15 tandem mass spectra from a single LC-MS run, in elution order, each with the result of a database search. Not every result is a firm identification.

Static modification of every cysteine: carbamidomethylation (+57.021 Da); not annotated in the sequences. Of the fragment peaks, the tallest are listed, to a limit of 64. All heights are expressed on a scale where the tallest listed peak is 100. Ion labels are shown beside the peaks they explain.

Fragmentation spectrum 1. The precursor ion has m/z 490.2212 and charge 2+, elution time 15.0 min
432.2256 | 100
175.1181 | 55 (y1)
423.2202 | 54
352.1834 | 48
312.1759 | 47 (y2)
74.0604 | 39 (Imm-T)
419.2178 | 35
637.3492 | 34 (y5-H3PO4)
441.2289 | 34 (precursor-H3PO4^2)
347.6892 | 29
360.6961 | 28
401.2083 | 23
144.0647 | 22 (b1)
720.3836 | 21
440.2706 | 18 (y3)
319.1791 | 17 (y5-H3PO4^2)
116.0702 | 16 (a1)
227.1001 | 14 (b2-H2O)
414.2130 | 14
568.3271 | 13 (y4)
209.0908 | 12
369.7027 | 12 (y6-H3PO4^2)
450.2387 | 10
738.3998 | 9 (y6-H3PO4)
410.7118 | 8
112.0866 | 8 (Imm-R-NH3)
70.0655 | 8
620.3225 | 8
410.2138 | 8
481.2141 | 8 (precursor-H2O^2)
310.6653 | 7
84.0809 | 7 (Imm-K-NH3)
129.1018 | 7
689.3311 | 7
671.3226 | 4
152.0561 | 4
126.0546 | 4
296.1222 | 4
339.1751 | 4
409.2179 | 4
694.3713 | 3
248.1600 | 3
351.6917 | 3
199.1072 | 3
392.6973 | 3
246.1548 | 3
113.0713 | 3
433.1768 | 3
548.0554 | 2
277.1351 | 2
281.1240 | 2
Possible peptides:
1. [Acetyl]-TTS[Phospho]QKHR (very strong)
Monoisotopic mass: 978.4284 Da | Cleavages seen: 5 of 6 | Precursor neutral mass: 978.428 Da

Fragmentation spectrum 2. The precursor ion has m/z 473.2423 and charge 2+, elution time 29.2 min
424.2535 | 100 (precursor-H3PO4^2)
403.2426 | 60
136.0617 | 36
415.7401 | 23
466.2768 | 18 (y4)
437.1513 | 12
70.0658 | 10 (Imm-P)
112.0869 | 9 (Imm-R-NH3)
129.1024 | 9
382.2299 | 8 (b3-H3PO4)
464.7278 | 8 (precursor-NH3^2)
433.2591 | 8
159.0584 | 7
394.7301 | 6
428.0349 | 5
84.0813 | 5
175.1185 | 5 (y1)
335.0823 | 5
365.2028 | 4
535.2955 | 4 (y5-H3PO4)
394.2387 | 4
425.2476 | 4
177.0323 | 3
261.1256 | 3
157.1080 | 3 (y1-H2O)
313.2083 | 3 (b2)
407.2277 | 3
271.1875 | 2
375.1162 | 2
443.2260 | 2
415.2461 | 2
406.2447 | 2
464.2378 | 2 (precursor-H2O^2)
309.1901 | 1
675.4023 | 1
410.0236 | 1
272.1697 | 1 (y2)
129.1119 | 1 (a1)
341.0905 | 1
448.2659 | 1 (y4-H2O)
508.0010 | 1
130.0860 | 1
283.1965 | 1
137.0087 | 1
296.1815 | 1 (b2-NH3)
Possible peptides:
1. RRS[Phospho]PPPR (very strong)
Monoisotopic mass: 944.4705 Da | Cleavages seen: 4 of 6 | Precursor neutral mass: 944.470 Da

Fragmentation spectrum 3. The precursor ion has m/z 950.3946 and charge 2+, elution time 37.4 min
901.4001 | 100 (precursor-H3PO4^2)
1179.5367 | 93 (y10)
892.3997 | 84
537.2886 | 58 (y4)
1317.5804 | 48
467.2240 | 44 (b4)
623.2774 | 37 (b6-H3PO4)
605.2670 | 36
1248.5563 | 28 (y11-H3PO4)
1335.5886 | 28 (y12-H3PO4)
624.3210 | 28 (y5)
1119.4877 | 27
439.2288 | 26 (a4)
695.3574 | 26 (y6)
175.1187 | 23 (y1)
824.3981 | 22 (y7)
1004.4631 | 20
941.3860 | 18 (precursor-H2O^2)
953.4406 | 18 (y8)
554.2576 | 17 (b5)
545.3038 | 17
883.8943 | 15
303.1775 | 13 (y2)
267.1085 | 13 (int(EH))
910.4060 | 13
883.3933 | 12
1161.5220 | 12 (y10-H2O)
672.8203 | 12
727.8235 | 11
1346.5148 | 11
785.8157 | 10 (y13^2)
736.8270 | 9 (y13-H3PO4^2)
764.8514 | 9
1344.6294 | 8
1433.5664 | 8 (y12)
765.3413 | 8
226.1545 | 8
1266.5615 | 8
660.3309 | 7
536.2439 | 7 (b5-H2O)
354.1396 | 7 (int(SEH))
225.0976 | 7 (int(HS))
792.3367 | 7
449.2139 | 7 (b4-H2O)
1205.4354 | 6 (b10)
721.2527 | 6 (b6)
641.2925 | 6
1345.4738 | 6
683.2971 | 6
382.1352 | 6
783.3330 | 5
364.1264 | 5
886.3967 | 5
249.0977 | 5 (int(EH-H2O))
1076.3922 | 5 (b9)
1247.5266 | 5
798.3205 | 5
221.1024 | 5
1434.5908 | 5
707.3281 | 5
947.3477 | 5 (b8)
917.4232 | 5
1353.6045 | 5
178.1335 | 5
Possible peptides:
1. LSEHSS[Phospho]PEEEASPHQR (very strong)
Monoisotopic mass: 1898.7796 Da | Cleavages seen: 11 of 15 | Species: Macaca mulatta | Precursor neutral mass: 1898.775 Da

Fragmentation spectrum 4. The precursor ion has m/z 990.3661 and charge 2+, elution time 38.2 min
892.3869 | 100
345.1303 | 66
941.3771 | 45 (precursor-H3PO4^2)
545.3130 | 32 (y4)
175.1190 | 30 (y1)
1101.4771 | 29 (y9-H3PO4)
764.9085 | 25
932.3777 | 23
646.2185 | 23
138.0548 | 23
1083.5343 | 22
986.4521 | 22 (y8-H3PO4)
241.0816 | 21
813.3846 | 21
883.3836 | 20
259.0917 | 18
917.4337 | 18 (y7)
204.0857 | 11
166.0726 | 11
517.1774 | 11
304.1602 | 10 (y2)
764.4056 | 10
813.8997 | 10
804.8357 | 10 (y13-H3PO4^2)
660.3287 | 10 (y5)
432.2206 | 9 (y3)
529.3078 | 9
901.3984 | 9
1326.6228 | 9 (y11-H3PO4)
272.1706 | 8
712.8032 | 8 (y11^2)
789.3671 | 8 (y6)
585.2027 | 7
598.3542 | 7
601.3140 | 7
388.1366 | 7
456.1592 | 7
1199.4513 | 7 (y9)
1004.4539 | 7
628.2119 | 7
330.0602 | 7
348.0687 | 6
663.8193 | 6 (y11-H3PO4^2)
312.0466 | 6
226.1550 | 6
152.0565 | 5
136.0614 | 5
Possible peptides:
1. GTDDS[Phospho]PKDS[Phospho]QEDLQER (strong)
Monoisotopic mass: 1978.7194 Da | Cleavages seen: 9 of 15 | Precursor neutral mass: 1978.718 Da

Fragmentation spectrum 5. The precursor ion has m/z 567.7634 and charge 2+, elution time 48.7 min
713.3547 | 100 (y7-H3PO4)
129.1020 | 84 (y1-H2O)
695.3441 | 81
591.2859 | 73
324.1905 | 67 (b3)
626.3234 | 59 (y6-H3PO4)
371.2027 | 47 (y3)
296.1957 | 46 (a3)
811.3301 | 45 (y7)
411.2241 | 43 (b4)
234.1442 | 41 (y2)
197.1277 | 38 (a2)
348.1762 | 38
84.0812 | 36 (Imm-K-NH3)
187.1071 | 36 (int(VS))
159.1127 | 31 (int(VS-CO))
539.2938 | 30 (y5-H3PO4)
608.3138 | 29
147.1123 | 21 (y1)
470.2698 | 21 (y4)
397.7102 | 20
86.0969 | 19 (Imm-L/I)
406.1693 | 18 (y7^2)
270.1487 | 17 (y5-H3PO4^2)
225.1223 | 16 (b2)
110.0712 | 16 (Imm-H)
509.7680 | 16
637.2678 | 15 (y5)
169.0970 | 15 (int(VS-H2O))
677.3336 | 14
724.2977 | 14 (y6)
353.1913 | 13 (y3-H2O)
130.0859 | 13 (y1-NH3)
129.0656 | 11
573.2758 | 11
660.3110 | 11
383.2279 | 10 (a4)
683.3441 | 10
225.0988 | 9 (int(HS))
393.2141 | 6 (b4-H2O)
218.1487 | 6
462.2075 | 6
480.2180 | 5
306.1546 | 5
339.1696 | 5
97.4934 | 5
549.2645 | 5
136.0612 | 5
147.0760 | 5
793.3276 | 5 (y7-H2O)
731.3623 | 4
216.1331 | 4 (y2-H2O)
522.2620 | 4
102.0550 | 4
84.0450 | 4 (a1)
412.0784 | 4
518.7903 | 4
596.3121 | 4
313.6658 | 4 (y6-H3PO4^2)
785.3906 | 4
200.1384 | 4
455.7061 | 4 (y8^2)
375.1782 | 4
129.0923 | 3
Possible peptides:
1. [Gln->pyro-Glu]-QLVSSS[Phospho]VHSK (very strong)
Monoisotopic mass: 1133.5118 Da | Cleavages seen: 8 of 9 | Species: Macaca mulatta | Precursor neutral mass: 1133.512 Da

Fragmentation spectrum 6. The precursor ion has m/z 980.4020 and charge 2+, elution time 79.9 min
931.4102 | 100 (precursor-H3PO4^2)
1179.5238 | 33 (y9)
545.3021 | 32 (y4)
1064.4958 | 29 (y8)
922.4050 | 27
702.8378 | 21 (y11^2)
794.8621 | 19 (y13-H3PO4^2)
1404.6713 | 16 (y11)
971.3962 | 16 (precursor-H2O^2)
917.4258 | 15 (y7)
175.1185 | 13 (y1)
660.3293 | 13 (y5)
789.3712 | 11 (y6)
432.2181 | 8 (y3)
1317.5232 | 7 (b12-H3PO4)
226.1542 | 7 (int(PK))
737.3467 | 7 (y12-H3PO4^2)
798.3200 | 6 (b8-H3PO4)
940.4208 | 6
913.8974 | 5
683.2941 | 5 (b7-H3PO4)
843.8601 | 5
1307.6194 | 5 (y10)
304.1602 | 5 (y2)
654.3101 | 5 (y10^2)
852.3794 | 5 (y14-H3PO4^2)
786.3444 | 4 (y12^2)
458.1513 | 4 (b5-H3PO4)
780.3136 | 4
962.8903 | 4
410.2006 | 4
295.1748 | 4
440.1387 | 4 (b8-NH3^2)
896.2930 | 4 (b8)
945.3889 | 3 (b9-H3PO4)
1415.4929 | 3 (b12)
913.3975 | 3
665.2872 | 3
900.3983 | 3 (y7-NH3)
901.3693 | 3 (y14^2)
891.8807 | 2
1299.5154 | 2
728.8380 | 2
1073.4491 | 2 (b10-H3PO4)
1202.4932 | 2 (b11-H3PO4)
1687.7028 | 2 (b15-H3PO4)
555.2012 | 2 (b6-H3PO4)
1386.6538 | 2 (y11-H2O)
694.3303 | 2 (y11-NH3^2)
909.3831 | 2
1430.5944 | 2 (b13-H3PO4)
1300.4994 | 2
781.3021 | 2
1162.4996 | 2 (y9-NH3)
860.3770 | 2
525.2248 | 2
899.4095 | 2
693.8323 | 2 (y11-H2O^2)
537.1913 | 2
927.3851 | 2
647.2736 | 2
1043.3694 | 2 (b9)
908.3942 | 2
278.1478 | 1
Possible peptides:
1. GTDDS[Phospho]PKDFQEDLQER (very strong)
Monoisotopic mass: 1958.7895 Da | Cleavages seen: 13 of 15 | Species: Macaca mulatta | Precursor neutral mass: 1958.789 Da

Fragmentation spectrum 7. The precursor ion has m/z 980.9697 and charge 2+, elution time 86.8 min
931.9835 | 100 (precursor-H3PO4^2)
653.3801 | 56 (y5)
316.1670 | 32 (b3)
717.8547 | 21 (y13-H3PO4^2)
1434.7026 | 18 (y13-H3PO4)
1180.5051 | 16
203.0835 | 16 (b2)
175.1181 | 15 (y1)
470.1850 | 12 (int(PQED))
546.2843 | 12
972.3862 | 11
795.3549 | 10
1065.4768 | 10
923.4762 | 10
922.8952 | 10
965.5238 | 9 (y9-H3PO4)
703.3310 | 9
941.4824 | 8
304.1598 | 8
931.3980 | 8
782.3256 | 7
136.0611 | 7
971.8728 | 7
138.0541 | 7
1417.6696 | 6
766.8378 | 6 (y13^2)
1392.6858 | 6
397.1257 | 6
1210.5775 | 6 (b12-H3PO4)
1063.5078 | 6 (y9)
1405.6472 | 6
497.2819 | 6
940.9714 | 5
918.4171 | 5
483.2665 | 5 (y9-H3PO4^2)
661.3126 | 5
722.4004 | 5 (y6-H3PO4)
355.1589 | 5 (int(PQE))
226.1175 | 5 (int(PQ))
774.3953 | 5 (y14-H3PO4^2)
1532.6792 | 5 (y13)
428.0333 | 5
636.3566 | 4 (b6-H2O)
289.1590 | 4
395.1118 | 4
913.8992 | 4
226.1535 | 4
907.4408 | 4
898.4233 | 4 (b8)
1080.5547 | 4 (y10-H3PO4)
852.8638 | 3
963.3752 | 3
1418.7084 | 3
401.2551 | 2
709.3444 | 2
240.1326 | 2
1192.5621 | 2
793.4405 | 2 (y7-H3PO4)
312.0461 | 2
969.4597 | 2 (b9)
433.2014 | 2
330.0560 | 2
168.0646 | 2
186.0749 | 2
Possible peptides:
1. MALLPQEDATAS[Phospho]PPRQR (very strong)
Monoisotopic mass: 1959.9238 Da | Cleavages seen: 7 of 16 | Precursor neutral mass: 1959.925 Da

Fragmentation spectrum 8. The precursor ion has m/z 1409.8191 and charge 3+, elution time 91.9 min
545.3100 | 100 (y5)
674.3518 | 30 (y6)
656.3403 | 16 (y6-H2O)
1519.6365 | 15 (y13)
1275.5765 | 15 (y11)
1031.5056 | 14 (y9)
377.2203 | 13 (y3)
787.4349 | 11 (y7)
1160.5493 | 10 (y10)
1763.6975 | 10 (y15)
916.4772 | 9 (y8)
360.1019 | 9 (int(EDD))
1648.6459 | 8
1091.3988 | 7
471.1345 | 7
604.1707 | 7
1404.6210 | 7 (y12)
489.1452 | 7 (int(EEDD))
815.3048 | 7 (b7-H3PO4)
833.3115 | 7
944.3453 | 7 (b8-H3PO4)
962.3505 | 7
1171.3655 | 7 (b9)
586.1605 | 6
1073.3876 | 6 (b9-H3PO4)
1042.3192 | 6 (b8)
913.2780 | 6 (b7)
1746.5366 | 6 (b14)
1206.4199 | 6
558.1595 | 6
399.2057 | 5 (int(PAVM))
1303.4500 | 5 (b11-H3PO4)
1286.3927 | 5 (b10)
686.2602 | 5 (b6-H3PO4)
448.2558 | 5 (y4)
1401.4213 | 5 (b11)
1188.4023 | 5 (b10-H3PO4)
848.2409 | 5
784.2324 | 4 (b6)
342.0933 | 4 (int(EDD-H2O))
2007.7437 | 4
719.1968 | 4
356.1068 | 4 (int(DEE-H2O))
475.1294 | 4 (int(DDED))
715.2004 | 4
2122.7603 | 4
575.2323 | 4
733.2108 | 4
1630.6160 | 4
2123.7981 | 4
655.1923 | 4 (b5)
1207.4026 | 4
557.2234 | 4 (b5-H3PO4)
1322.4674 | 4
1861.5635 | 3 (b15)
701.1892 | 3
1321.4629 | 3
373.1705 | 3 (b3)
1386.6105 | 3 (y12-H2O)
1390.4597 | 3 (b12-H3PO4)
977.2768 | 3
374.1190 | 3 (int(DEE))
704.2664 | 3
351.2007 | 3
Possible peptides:
1. KEDS[Phospho]DEEEEDDSEEDDEDDEDEDEDEDEIEPAVMK (very strong)
Monoisotopic mass: 4226.4333 Da | Cleavages seen: 22 of 34 | Precursor neutral mass: 4226.435 Da

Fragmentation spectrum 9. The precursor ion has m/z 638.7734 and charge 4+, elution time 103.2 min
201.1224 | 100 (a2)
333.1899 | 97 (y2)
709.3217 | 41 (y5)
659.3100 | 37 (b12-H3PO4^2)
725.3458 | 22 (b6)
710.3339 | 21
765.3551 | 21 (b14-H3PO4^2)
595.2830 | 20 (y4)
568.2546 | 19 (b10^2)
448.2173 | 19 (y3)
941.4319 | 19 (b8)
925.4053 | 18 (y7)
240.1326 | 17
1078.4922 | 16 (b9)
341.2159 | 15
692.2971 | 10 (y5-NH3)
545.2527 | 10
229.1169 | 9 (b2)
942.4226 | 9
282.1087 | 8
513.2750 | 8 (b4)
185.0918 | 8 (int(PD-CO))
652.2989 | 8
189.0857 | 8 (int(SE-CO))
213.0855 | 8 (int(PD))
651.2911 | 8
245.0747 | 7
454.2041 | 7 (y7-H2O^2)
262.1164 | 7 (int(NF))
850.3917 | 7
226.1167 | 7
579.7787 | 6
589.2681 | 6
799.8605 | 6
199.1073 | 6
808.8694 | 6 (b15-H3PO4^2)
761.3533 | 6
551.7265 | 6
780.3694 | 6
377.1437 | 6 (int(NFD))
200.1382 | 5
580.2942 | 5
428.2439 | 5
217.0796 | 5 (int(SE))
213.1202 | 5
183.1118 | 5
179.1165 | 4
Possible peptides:
1. DIQRPDSEHGLS[Phospho]PDSENFDWK (very strong)
Monoisotopic mass: 2551.0653 Da | Cleavages seen: 11 of 20 | Precursor neutral mass: 2551.064 Da

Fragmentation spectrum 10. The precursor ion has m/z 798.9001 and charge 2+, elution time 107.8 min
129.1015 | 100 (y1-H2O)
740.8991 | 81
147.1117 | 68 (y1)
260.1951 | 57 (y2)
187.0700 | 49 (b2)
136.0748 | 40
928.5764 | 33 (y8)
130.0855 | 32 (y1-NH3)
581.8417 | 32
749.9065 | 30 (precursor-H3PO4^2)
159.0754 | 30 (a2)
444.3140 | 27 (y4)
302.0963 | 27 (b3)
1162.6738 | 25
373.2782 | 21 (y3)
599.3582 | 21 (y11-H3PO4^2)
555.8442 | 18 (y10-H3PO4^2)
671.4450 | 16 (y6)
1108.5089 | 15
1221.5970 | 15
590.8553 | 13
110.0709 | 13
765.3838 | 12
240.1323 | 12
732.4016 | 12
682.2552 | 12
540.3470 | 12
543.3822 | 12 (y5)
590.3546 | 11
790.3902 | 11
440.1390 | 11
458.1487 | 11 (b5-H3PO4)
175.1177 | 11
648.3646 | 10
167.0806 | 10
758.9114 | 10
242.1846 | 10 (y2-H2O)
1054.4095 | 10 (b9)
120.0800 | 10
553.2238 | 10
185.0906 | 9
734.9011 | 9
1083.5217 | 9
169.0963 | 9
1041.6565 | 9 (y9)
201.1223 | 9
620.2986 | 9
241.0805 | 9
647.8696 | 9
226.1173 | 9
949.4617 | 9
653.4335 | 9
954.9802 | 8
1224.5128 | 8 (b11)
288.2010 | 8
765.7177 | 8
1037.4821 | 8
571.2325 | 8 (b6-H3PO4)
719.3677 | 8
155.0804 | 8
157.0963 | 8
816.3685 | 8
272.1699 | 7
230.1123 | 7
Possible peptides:
1. DADSS[Phospho]IEKQVALLK (strong)
2. DADS[Phospho]SIEKQVALLK (very weak)
Monoisotopic mass: 1595.7808 Da | Cleavages seen: 10 of 13 | Precursor neutral mass: 1595.786 Da

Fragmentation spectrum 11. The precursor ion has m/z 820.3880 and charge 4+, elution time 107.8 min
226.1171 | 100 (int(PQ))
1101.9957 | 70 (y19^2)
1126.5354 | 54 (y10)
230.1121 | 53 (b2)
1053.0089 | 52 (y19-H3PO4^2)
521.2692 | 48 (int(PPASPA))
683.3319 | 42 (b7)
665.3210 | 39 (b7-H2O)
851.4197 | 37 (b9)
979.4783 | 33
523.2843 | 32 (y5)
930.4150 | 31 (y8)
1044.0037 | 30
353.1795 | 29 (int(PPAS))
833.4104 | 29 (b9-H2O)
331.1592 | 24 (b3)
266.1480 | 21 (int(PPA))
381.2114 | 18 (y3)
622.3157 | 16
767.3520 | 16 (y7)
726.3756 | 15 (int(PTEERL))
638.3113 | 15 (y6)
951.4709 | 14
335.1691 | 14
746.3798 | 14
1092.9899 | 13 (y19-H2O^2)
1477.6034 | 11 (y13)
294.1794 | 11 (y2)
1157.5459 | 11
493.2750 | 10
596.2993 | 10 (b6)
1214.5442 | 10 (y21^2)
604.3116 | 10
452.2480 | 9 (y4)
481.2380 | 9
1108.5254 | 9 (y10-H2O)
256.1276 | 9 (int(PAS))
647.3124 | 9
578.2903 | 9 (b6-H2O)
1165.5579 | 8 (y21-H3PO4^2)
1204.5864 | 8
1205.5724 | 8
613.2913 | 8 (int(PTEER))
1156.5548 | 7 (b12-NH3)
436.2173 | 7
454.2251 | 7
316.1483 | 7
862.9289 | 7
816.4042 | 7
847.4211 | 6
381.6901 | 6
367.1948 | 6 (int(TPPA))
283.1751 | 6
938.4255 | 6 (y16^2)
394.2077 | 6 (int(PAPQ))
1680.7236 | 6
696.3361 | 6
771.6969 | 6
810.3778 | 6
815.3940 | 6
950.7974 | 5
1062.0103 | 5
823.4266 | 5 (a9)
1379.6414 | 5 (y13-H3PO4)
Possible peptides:
1. TQTPPASPAPQPTEERLPSS[Phospho]PVYEDAASFK (moderate)
2. TQTPPASPAPQPTEERLPS[Phospho]SPVYEDAASFK (very weak)
Species: Macaca mulatta | Precursor neutral mass: 3277.523 Da

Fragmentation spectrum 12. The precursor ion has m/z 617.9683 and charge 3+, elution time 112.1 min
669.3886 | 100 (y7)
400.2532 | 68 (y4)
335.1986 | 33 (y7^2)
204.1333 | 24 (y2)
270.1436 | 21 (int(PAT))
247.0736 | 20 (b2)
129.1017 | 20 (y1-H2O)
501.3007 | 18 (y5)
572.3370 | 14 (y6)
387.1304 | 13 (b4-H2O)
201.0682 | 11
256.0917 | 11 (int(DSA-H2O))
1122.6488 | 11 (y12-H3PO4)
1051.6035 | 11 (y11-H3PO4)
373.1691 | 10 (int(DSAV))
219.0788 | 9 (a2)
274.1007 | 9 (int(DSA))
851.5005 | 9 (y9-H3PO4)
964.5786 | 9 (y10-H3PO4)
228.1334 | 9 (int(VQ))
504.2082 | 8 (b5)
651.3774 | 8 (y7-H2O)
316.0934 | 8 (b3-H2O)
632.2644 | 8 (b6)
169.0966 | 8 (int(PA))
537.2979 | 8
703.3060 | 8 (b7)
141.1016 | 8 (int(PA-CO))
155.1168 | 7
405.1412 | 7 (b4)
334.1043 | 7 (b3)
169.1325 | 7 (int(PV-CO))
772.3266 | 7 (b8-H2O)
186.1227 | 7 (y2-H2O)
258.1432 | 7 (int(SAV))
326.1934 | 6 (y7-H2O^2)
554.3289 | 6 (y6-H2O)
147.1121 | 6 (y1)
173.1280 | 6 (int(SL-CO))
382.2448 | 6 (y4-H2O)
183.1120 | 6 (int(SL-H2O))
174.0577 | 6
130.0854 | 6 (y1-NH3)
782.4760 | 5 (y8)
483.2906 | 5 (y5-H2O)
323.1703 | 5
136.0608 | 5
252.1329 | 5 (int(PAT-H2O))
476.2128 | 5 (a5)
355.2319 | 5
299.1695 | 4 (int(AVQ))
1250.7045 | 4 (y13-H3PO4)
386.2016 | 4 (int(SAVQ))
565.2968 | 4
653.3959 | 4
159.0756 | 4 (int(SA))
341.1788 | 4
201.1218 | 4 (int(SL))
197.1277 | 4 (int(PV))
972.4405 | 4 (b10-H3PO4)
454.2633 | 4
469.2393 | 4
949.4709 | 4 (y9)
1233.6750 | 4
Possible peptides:
1. MDSAVQASLS[Phospho]LPATPVGK (very strong)
Monoisotopic mass: 1850.8849 Da | Cleavages seen: 14 of 17 | Precursor neutral mass: 1850.883 Da

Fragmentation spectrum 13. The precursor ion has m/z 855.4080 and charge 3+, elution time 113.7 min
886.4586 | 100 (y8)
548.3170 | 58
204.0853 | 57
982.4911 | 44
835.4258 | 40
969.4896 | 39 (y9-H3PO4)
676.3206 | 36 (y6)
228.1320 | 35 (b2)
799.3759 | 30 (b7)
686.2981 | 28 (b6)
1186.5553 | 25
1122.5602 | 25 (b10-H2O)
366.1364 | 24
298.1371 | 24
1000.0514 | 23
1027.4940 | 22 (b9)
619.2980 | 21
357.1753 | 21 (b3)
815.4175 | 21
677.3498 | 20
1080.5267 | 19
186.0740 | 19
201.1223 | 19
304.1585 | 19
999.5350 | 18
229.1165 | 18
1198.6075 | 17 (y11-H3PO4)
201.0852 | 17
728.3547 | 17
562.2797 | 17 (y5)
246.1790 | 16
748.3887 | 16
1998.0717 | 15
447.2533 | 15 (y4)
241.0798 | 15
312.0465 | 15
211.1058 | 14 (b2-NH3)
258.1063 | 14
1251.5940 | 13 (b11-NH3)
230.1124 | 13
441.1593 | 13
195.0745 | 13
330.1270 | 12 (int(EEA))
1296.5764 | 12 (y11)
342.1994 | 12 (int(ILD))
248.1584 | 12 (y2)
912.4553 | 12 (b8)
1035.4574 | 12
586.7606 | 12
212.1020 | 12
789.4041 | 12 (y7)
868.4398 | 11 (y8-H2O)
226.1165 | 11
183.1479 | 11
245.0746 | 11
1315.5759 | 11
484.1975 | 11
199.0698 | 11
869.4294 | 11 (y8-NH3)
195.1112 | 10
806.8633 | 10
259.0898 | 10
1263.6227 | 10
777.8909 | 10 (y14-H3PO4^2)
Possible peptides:
1. VQEEAEILDIQTQT[Phospho]PLNDQATK (very strong)
Monoisotopic mass: 2563.2055 Da | Cleavages seen: 13 of 21 | Precursor neutral mass: 2563.202 Da

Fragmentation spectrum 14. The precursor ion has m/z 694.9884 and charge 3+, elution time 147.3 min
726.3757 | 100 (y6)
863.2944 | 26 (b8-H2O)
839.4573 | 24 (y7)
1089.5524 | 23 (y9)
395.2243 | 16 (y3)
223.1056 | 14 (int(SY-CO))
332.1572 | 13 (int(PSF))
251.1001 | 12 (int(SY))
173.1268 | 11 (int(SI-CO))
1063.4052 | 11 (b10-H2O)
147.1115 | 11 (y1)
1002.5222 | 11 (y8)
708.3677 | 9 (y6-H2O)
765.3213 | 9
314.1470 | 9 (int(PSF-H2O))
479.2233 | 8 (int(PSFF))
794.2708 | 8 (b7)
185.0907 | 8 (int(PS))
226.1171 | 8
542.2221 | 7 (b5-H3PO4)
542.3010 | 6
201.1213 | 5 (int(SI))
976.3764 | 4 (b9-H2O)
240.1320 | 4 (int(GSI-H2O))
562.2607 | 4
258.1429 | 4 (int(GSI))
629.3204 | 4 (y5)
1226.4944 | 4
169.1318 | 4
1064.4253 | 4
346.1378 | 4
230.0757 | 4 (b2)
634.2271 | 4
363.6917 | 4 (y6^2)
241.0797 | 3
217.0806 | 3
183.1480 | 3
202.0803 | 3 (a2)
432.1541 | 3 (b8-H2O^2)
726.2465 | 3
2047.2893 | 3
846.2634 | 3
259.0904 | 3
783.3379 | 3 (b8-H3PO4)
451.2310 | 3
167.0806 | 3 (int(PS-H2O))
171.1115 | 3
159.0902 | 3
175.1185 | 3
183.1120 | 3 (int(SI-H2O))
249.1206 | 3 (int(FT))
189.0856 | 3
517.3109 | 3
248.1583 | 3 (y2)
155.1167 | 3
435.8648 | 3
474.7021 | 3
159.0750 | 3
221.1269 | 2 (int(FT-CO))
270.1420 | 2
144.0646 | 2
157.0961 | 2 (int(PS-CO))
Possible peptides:
1. NDSRS[Phospho]PGSISYLPSFFTK (moderate)
2. NDS[Phospho]RSPGSISYLPSFFTK (very weak)
Precursor neutral mass: 2081.943 Da

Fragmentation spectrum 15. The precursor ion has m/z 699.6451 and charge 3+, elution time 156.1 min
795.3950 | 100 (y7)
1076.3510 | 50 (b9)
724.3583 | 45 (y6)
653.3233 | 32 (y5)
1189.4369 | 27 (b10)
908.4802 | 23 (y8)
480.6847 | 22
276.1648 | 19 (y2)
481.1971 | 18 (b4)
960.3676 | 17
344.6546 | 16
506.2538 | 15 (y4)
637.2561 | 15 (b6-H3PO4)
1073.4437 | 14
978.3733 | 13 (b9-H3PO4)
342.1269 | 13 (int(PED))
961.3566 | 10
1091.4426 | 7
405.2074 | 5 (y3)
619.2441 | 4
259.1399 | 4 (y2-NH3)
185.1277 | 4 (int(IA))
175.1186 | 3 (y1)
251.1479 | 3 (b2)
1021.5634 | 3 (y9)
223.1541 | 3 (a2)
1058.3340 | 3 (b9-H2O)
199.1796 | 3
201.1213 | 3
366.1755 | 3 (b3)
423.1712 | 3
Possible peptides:
1. HIDDSS[Phospho]PEDLIAAFTETR (moderate)
2. HIDDS[Phospho]SPEDLIAAFTETR (very weak)
Precursor neutral mass: 2095.913 Da

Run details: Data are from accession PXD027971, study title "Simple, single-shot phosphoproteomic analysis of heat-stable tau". The study's record names Macaca mulatta and Rattus norvegicus. The study develops an antibody-free, single-shot LC-MS/MS method to profile phosphorylation across the whole heat-stable tau protein, first in young versus aged rat frontal cortex and then in rhesus macaque prefrontal cortex. Macaques of different ages, young (<18 years) and aged (>18 years), including an aged animal with known low tau phosphorylation, were analysed. Each sample was run as total lysate and after TiO2 phosphopeptide enrichment, using either DTT or TCEP reduction. Heat-stable (boiled, high salt, beta-mercaptoethanol) brain lysate; DTT or TCEP reduction, iodoacetamide alkylation, trypsin digestion, C18 desalting; total or TiO2-enriched phosphopeptides; nanoAcquity C18 140 min gradient, Q Exactive Plus, top-20 DDA HCD. Digestion protease: trypsin.